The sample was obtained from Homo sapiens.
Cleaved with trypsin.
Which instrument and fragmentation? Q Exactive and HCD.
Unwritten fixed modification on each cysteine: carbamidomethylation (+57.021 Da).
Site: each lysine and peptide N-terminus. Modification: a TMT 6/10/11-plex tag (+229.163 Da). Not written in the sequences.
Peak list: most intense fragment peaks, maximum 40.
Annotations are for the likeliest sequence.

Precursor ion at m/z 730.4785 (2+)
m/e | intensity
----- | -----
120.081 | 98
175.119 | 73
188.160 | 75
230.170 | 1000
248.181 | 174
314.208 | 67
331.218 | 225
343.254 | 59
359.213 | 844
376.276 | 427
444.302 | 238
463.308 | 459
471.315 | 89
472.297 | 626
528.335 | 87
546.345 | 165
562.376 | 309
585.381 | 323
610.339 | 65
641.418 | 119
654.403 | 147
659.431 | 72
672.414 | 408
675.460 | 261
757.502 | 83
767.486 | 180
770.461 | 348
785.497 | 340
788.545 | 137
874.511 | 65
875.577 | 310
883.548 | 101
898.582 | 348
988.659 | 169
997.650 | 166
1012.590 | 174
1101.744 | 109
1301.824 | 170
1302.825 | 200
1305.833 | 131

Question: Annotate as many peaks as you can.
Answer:
230.17,whole tag
314.21,IIS internal
331.22,a1
359.21,b1
376.28,y1
444.30,a2
463.31,y2
472.30,b2
562.38,y3
585.38,b3
654.40,b4-H2O
672.41,b4
675.46,y4
757.50,a5
767.49,b5-H2O
785.50,b5
788.55,y5
875.58,y6
898.58,b6
988.66,y7
997.65,b7
1101.74,y8

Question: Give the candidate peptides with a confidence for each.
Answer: EIISLLVSK, 99%

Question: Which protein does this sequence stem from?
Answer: Calcium-dependent secretion activator 2 (CADPS2, Q86UW7), residues 1121 to 1129.

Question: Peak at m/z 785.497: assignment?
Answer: mz=785.497; ion=b5; description=the first 5 residues (EIISL), charge 1+